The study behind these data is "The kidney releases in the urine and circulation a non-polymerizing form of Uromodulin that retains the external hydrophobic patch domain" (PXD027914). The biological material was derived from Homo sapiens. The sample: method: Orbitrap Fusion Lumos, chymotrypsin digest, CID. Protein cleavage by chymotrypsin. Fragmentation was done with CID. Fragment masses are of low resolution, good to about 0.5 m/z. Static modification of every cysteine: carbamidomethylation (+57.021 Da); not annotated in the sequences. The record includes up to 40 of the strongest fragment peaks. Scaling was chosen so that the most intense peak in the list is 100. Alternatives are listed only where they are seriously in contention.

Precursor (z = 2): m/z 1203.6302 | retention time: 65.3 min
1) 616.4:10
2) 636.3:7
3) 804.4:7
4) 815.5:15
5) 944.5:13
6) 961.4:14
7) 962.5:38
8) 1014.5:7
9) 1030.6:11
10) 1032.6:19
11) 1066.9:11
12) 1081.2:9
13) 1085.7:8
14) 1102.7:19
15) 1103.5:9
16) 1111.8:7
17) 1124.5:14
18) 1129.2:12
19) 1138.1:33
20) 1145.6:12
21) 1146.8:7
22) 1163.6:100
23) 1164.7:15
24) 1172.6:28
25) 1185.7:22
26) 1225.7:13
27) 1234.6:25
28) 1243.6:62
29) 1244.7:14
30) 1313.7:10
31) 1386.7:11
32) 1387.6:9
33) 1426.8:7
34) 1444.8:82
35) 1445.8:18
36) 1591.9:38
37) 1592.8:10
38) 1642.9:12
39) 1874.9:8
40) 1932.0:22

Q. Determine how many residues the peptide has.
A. Residues: 26.

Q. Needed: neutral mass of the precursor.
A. 2405.246 Da [(m/z − 1.00728) × 2].

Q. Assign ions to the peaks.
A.
1163.6 → y13
1444.8 → y16
1243.6 → b13
962.5 → b10
1591.9 → y17
1138.1 → b25++
1172.6 → b12
1234.6 → y14
1932.0 → y21
1102.7 → b24++
1445.8 → y16 iso1
1164.7 → y13 iso1
815.5 → b9
1244.7 → b13 iso1
961.4 → y11-H2O
1124.5 → y24++
944.5 → b10-H2O
1225.7 → b13-H2O
1642.9 → b17
1145.6 → y13-H2O
1030.6 → y22++
1592.8 → y17 iso1
1081.2 → y23++
1874.9 → y20
1426.8 → y16-H2O

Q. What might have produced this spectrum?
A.
1) SASTKGPSVFPLAPSSKSTSGGTAAL [secure]